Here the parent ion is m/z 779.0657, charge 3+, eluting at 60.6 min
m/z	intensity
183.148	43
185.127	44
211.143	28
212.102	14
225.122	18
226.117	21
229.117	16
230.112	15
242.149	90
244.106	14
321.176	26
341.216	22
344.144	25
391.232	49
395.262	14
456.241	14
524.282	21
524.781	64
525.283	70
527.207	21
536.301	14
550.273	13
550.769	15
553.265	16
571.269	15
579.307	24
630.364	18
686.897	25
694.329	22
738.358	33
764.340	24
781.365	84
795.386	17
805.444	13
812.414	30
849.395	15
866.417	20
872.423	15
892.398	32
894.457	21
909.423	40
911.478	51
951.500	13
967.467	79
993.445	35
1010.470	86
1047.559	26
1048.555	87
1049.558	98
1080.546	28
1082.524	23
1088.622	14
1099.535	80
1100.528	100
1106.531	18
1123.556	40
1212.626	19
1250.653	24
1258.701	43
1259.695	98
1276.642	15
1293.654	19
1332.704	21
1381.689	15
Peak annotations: 321.176 -> y3+, 579.307 -> y5+, 694.329 -> y6+, 781.365 -> y7+, 909.423 -> y8+, 1010.470 -> y9+, 1123.556 -> y10+, 1293.654 -> y12+, 242.149 -> b2+, 341.216 -> b3+, 812.414 -> b7+, 911.478 -> b8+, 1099.535 -> b10+, 1212.626 -> b11+, 764.340 -> y7-NH3+, 892.398 -> y8-NH3+, 993.445 -> y9-NH3+, 1106.531 -> y10-NH3+, 1276.642 -> y12-NH3+, 225.122 -> b2-NH3+, 795.386 -> b7-NH3+, 894.457 -> b8-NH3+
Candidates, best first:
1. LQVELDNVMGLLTQSDSK[Carbamyl]SSK: 0.90
Formula: C97H167N27O37S
Precursor mass error: +0.7 ppm
Backbone bonds with an ion: 13 of 20
From protein: Myosin-9 (MYH9, Q258K2)
Precursor neutral mass: 2334.175 Da

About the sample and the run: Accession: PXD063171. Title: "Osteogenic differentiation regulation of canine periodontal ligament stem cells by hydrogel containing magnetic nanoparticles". The biological source of the sample is Canis lupus lupus. Experimental condition: material: periodontal ligament stem cells. The digesting enzyme was trypsin. MS instrument: Q Exactive.